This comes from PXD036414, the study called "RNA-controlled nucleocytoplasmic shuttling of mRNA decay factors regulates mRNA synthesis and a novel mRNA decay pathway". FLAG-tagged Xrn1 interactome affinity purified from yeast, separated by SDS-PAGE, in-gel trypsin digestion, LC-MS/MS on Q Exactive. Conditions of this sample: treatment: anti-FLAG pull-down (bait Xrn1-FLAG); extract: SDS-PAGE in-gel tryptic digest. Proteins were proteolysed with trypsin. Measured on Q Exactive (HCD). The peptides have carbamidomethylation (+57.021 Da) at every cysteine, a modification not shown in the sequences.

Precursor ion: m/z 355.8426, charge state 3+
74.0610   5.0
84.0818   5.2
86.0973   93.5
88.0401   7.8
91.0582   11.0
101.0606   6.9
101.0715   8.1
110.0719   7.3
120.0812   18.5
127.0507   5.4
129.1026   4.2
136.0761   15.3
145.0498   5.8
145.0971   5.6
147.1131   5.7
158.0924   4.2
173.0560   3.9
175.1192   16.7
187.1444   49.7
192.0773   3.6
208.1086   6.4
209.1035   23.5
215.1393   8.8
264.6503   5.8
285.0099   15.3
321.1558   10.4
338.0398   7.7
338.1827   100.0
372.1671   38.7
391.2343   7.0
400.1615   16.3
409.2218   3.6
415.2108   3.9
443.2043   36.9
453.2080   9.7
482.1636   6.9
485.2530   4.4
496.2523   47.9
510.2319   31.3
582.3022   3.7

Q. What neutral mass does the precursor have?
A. From (m/z − 1.00728) × 3 we get 1064.506 Da.

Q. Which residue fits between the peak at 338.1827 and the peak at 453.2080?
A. A difference of 115.0253 is observed; it matches aspartate (D), residue mass 115.0269.

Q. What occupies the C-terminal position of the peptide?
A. Arginine, R.

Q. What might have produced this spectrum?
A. AHYALGDYR
Posterior probability: 99%

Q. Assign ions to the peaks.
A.
imm(L/I)	86.10
imm(D)	88.04
imm(H)	110.07
imm(Y)	136.08
y1-NH3	158.09
internal GD	173.06
y1	175.12
b2	209.10
y2-NH3	321.16
y2	338.18
b3	372.17
a4	415.21
b4	443.20
y3	453.21
internal HYAL	485.25
y4	510.23

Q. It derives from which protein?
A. RNA polymerase-associated protein CTR9 (CTR9, P89105), residues 347 to 355.

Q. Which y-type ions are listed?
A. y1, y2, y3 and y4.